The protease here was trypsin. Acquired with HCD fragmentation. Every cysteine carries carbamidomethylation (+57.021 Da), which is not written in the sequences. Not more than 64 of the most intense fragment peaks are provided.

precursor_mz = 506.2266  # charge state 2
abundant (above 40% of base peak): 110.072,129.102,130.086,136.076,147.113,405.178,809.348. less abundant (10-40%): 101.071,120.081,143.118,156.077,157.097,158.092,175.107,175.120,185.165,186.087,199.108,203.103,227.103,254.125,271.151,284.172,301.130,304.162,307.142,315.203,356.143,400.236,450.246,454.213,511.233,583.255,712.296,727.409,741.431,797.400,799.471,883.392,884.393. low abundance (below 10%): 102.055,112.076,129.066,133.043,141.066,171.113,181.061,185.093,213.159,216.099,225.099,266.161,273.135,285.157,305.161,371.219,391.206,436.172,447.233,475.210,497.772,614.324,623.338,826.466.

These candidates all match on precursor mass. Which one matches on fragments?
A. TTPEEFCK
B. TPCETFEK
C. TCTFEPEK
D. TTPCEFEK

Final answer: A, TTPEEFCK. Series b and y, matched ions: 8 for A, 2 for B, 1 for C and 5 for D.

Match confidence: 0.99
Matched peaks: 147.113 is y1; 307.142 is y2; 454.213 is y3; 583.255 is y4; 712.296 is y5; 809.348 is y6; 405.178 is y6 2+; 203.103 is b2; 129.102 is y1-H2O; 130.086 is y1-NH3; 185.093 is b2-H2O; 175.107 is a2; 356.143 is internal PEE; 102.055 is immonium E; 120.081 is immonium F; 133.043 is immonium C(cam)
Looks chimeric with: NAVLNANPAK/2 at m/z 506.28, with 186.087 is b2; 285.157 is b3; 315.203 is y3; 614.324 is y6; 727.409 is y7